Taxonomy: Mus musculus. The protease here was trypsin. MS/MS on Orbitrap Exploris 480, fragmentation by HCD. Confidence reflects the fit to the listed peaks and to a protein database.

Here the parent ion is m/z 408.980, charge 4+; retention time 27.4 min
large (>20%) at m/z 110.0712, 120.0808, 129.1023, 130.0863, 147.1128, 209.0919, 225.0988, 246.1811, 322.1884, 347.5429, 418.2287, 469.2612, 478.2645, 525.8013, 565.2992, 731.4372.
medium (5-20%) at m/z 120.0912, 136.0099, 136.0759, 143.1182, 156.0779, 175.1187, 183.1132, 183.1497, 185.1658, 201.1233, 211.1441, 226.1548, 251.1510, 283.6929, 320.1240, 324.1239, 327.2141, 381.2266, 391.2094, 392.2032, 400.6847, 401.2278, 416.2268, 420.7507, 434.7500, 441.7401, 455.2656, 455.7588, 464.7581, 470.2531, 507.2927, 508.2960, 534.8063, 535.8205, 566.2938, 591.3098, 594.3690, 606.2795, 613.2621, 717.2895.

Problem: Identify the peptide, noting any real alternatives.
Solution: GLRPGIHHSLFGDVK (0.99)

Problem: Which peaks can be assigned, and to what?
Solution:
immonium F	120.0808
immonium H	110.0712
y1-18	129.1023
y1	147.1128
b9^2	478.2645
y2	246.1811
b9-18^2	469.2612
b7	731.4372
internal HS	225.0988
y5	565.2992
y4	418.2287
y1-17	130.0863
b10-18^2	525.8013
b8^2	434.7500
internal SL-18	183.1132
internal SL	201.1233
b10^2	534.8063
a2	143.1182
internal FGD	320.1240
b3	327.2141
b6	594.3690
internal IH	251.1510

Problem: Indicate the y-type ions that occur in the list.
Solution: y1, y2, y4 and y5.

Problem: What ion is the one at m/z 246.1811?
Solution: The signal at m/z 246.1811 is annotated y2: the last 2 residues (VK), charge 1+.

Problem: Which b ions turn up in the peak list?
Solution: b3, b6, b7, b8, b9 and b10.

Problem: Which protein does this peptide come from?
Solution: Melanoma-associated antigen D1 (Maged2, Q9ER67), residues 399 to 413.